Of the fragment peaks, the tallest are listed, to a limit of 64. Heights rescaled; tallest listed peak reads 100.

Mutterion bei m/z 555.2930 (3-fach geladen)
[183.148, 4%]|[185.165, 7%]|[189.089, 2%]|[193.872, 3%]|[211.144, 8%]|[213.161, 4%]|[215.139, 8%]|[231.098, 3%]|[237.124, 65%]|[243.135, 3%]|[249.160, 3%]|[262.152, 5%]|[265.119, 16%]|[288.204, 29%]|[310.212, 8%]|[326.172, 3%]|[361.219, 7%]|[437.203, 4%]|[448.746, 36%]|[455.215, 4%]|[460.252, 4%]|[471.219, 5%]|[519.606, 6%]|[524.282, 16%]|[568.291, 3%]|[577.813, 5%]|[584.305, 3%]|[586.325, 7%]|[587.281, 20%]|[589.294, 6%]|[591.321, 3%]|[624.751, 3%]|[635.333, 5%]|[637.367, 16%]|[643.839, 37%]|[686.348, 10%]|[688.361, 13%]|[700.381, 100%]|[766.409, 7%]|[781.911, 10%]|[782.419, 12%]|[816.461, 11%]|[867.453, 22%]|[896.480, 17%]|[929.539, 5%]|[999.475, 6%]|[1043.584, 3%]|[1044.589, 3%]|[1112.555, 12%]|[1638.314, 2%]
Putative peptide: TYIDQNLKVEGDLR (prob. 0.99)
Modifications: none
Mass error: -0.3 ppm
Intensity explained: 57%
Backbone bonds with an ion: 11 of 13
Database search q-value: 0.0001
From protein: Small ribosomal subunit protein uS13 (rpsM, A0A0D8FWZ7)
Protein positions: 58-71
Organism: Ferrimicrobium acidiphilum
Observed mass: 1662.857 Da
Order not shown by the fragments: G11-D12, L13-R14
Matched peaks: 700.381 y12^2, 237.124 a2, 643.839 y11^2, 288.204 y2, 265.119 b2, 688.361 y6, 782.419 y13^2 iso1, 816.461 y7, 781.911 y13^2, 586.325 y10^2, 589.294 y5, 577.813 y10-NH3^2, 635.333 y11-NH3^2, 929.539 y8, 471.219 IDQN internal, 460.252 y4, 1044.589 y9 iso1, 1043.584 y9
Apparently also in the isolation window: ELTELYVSR, charge 2, m/z 555.30; its peaks: 243.135 b2, 262.152 y2, 361.219 y3, 524.282 y4, 637.367 y5, 766.409 y6, 867.453 y7

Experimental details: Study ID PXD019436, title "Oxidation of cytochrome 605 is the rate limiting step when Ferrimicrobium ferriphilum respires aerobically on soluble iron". Sample: Ferrimicrobium acidiphilum DSM 19497. Sample conditions: strain: DSM 19497; material: cells. The digest was prepared with trypsin. The mass spectrometer used was Orbitrap Fusion, with HCD as the fragmentation method.